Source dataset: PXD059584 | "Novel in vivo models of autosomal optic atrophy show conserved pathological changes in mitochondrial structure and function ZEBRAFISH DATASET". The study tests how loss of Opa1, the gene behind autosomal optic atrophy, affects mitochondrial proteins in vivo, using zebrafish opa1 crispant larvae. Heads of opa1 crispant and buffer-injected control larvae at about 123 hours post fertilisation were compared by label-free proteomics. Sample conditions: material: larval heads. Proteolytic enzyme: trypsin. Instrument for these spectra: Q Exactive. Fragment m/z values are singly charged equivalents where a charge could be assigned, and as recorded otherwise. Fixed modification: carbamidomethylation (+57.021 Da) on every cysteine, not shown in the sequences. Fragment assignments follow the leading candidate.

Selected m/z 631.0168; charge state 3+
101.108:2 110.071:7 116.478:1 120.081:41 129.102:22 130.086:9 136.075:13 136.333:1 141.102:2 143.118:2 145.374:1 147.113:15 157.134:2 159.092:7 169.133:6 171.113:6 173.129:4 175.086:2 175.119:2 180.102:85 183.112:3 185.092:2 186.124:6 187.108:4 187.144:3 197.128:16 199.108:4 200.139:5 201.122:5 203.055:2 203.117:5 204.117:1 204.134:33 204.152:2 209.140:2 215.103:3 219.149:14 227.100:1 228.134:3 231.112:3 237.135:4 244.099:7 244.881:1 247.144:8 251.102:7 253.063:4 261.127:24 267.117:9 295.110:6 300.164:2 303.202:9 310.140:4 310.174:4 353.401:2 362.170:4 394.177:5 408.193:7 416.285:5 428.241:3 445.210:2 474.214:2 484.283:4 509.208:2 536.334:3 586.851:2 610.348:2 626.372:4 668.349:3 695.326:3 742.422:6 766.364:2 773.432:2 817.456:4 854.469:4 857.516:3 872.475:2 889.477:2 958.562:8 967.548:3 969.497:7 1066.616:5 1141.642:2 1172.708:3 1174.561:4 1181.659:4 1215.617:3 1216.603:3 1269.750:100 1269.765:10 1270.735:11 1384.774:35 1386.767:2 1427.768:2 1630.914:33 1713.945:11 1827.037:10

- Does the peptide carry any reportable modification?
  Yes, record oxidation on M2.

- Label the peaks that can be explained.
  {"1269.750": "y12", "120.081": "immonium F", "1384.774": "y13", "204.134": "y2", "1630.914": "y15", "261.127": "b2", "129.102": "y1-H2O", "197.128": "b2-CH4SO", "147.113": "y1", "219.149": "internal-FV-CO", "1713.945": "y16-CH4SO", "130.086": "y1-NH3", "267.117": "internal-M(+15.99)F-CO", "303.202": "y3", "247.144": "internal-FV", "958.562": "y9", "408.193": "b3", "186.124": "y2-H2O", "171.113": "internal-PT-CO", "295.110": "internal-M(+15.99)F", "742.422": "y14(2+)", "394.177": "internal-M(+15.99)FV", "416.285": "y4", "201.122": "internal-TV", "362.170": "internal-FVD", "173.129": "internal-TV-CO", "187.108": "y2-NH3", "199.108": "internal-PT", "626.372": "y12-H2O(2+)", "857.516": "y8", "1172.708": "y11", "215.103": "internal-VD", "183.112": "internal-TV-H2O", "536.334": "y10(2+)", "509.208": "internal-M(+15.99)FVD", "586.851": "y11(2+)", "889.477": "y16(2+)", "101.108": "immonium K"}

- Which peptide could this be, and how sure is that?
  1. IM(+15.99)FVDPTLTVRADIVGK (0.99)

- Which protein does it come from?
  Ag1 (agr1, F1Q8B0), residues 115 to 131.

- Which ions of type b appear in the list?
  b2 and b3.